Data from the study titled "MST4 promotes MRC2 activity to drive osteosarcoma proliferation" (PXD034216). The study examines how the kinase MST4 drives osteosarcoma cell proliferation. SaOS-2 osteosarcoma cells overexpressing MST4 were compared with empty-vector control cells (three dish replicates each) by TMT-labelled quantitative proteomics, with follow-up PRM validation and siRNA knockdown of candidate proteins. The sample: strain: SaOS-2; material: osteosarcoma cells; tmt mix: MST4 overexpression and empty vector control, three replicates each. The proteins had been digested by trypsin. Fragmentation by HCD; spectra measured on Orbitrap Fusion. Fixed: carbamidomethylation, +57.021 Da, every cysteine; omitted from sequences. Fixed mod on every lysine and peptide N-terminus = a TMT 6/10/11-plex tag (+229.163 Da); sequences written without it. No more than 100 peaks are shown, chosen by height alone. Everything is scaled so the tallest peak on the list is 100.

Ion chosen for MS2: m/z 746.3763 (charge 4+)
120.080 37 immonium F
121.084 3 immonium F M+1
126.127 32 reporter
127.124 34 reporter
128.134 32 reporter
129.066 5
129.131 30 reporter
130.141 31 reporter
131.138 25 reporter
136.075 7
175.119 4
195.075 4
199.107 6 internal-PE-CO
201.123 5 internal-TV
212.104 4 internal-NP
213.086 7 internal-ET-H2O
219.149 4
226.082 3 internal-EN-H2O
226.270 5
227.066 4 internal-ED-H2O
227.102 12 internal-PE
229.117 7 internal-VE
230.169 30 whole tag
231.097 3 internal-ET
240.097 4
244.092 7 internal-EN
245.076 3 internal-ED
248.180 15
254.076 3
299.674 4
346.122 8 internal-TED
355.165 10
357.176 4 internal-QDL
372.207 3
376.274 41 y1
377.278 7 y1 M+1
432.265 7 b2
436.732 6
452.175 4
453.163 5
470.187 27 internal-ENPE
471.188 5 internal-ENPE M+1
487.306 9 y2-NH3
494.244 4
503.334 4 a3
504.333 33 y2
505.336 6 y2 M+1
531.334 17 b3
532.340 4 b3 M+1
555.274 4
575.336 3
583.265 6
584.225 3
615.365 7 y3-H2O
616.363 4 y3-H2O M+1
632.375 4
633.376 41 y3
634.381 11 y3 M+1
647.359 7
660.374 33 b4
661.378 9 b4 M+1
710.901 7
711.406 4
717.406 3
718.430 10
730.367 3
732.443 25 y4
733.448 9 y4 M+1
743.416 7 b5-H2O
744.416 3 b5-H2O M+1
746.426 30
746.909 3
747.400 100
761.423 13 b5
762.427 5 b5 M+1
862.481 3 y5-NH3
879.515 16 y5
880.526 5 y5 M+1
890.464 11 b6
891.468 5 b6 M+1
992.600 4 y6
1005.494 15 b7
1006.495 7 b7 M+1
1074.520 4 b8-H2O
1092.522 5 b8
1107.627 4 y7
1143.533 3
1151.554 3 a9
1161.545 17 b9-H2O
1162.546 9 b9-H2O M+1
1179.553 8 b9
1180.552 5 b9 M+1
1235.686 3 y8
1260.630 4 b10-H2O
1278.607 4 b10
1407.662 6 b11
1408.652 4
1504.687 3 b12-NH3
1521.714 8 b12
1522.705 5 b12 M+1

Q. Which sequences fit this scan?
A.
- TTVETEDSSVENPEQDLFVEQK, 0.99

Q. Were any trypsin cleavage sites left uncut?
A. No missed cleavages.

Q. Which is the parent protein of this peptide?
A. Microtubule-actin cross-linking factor 1, isoforms 1/2/3/4/5 (MACF1, Q9UPN3), residues 2070 to 2091.

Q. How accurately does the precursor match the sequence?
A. The calculated m/z is 746.3763, so the error is +0.1 ppm.

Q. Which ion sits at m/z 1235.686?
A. m/z 1235.686 is assigned as y8, that is, the last 8 residues (QDLFVEQK), charge 1+.